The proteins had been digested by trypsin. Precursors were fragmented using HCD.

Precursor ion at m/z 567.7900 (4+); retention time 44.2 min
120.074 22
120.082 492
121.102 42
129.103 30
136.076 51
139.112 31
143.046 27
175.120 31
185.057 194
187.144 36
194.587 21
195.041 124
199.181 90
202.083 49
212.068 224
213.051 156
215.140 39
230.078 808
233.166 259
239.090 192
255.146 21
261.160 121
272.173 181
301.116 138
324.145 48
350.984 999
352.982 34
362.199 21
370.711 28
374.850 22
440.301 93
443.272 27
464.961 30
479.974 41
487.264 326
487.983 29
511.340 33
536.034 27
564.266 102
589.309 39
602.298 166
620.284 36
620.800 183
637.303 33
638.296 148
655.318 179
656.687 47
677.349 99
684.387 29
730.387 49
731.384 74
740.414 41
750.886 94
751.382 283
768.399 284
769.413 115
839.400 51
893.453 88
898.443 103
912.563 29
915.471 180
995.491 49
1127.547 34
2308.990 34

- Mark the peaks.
  120.082 Imm-F, 136.076 Imm-Y, 175.120 y1, 187.144 int TI-28, 202.083 a2, 212.068 b2-18, 213.051 b2-17, 215.140 int TI, 230.078 b2, 233.166 int IF-28, 255.146 y2-17, 261.160 int IF, 272.173 y2, 301.116 b3, 487.264 y4, 564.266 y9^2+, 602.298 y5, 620.800 y10^2+, 637.303 b6-18, 638.296 b6-17, 655.318 b6, 656.687 y16^3+, 677.349 y11^2+, 730.387 y6, 740.414 a7, 750.886 y12^2+, 751.382 b7-17, 768.399 b7, 893.453 y7, 898.443 b8-17, 915.471 b8

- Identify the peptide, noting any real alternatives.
  DNAPRTIFIISM[Oxidation]YKDSQPR (confidence 0.90)

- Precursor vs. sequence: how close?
  The error is -2.6 ppm, given a calculated m/z of 567.7915.

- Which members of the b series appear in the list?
  b2, b3, b6, b7 and b8.